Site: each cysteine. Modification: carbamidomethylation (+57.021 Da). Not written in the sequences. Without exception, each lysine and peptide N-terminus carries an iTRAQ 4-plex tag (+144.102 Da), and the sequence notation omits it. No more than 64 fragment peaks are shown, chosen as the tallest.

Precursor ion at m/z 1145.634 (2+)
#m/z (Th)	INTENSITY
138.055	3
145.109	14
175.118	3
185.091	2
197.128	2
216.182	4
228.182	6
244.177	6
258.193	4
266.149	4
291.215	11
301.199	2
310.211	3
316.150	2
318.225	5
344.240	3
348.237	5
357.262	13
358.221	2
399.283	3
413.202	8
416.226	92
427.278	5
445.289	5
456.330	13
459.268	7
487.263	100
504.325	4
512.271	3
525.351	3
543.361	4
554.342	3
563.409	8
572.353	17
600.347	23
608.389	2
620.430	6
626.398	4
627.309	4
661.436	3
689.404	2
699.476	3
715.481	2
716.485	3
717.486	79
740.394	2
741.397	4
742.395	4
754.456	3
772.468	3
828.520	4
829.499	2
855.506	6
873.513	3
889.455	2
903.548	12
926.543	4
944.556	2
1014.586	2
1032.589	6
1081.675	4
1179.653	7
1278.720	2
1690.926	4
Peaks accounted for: 487.26 -> b4; 416.23 -> b3; 717.49 -> y4; 600.35 -> b5; 572.35 -> a5; 145.11 -> tag ion; 903.55 -> y6; 291.22 -> y1; 413.20 -> internal PSVE; 563.41 -> y2; 1179.65 -> y8; 459.27 -> a4; 620.43 -> y3; 244.18 -> b1; 1032.59 -> y7; 427.28 -> internal PGK; 1690.93 -> y13; 216.18 -> a1; 828.52 -> y5-H2O; 699.48 -> y4-H2O; 512.27 -> internal PSVEV; 301.20 -> b2; 316.15 -> internal SVE; 829.50 -> y5-NH3; 1014.59 -> y7-H2O; 185.09 -> internal PS; 1278.72 -> y9
Potential peptides: {"VGDAIPSVEVFEGEPGKK": "99%"}
Chemical formula: C95[13C]9H168N23[15N]3O31
Calculated monoisotopic mass: 2289.2582 Da
Matched intensity: 75%
Backbone bonds with an ion: 13 of 17
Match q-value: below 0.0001
Taxon: Mus musculus

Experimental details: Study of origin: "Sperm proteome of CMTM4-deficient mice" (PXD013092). The sample under study is from Mus musculus. Sample conditions: material: sperm; itraq mix: Cmtm4 knockout and wild type. For digestion, trypsin was used. Spectrometer: Q Exactive.